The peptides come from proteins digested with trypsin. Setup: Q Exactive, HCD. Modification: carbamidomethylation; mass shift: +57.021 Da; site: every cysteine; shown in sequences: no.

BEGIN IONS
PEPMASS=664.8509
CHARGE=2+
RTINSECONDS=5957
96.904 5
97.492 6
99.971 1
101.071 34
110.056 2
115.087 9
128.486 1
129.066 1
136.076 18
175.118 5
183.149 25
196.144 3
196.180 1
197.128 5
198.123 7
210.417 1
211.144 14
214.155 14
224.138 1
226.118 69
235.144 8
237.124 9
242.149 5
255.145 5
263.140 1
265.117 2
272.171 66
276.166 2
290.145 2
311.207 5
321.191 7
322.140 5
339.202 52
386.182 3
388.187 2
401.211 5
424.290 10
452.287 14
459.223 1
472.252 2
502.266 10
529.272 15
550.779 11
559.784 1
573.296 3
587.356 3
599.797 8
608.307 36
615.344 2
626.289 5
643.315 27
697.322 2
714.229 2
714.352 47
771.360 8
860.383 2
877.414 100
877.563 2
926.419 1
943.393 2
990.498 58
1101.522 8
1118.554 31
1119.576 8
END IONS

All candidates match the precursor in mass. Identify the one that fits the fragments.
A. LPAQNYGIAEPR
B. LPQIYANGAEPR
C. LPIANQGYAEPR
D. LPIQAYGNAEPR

B fits best. Matching the b and y ions to the spectrum gives 8 for A, 16 for B, 8 for C and 11 for D.

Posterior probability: 0.99
Peaks accounted for: 175.118 = y1; 272.171 = y2; 401.211 = y3; 472.252 = y4; 529.272 = y5; 643.315 = y6; 714.352 = y7; 877.414 = y8; 990.498 = y9; 1118.554 = y10; 559.784 = y10(2+); 608.307 = y11(2+); 211.144 = b2; 339.202 = b3; 452.287 = b4; 615.344 = b5; 255.145 = y2-NH3; 626.289 = y6-NH3; 697.322 = y7-NH3; 860.383 = y8-NH3; 1101.522 = y10-NH3; 550.779 = y10-H2O(2+); 599.797 = y11-NH3(2+); 321.191 = b3-H2O; 183.149 = a2; 311.207 = a3; 424.290 = a4; 587.356 = a5; 129.066 = internal GA; 198.123 = internal PQ-CO; 214.155 = internal QI-CO; 226.118 = internal PQ; 242.149 = internal QI; 502.266 = internal PQIY; 101.071 = imm(Q); 136.076 = imm(Y)